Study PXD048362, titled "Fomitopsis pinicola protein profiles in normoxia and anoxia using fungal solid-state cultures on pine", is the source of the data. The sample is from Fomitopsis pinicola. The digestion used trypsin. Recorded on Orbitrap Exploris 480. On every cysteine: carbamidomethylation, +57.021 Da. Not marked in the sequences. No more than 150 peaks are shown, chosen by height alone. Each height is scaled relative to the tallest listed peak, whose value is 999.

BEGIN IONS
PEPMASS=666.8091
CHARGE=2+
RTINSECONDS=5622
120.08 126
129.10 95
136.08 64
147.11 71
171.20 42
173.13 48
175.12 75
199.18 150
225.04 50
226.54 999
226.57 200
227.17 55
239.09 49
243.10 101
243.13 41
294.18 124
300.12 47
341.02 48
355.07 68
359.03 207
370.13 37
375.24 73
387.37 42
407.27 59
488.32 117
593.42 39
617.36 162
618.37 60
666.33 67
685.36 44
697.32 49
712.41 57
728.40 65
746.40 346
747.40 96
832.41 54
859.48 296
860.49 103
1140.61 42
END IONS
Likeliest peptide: (ac)-AEGSNFDYLFK
Confidence: 0.99
Calculated monoisotopic mass: 1331.6034 Da | Mass error: +0.2 ppm | Intensity explained: 18% | Bonds covered: 7 of 10 | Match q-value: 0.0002 | Observed mass: 1331.604 Da | Stretches of unproven order: A1-E2, S4-N5, D7-Y8
Interpreted peaks: 120.08 is imm F; 129.10 is y1-H2O+; 136.08 is imm Y; 147.11 is y1+; 243.10 is b2+; 294.18 is y2+; 300.12 is b3+; 407.27 is y3+; 685.36 is y5+; 832.41 is y6+
Probable second peptide in the scan: LLQNKDVESILEELSIR, 3+, precursor 667.04. Ions: 175.12 is y1+; 227.17 is b2+; 375.24 is y3+; 488.32 is y4+; 746.40 is y6+; 859.48 is y7+